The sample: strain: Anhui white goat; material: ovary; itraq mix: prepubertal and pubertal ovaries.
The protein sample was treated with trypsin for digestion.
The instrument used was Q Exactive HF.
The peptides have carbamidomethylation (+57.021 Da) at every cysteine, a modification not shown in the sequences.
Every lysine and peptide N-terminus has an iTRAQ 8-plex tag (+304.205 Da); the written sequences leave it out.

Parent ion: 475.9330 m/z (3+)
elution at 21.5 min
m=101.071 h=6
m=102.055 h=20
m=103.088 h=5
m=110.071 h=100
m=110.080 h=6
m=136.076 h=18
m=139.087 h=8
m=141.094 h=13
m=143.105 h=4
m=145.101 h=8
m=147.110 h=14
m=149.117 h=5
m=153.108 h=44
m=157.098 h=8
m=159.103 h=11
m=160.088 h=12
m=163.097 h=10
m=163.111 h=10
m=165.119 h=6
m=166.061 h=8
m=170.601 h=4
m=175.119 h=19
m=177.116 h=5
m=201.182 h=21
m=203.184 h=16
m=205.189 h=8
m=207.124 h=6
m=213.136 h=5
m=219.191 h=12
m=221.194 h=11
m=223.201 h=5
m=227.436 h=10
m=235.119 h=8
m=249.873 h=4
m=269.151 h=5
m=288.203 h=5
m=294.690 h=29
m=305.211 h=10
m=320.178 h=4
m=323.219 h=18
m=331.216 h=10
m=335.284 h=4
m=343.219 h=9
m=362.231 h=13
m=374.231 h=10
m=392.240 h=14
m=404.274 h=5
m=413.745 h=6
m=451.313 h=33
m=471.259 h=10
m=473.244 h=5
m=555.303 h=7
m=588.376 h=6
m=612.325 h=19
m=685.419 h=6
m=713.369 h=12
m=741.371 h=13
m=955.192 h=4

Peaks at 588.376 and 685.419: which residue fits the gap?
The match is proline (P): gap 97.043, residue mass 97.053.

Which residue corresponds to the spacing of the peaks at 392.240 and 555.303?
The observed gap, 163.063, agrees with the residue mass of tyrosine (Y), 163.063.

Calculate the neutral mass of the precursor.
1424.777 Da, obtained as 3 × (m/z − 1.00728).

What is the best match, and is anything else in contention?
1. SYGEPHK | 0.98

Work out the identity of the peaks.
{"451.313": "y1+", "588.376": "y2+", "294.690": "y2++", "685.419": "y3+", "343.219": "y3++", "392.240": "b1+", "555.303": "b2+", "612.325": "b3+", "741.371": "b4+", "713.369": "a4+", "102.055": "E immonium", "110.071": "H immonium", "136.076": "Y immonium", "305.211": "intact tag"}

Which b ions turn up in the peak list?
b1, b2, b3 and b4.

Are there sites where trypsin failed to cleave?
Missed sites: 0.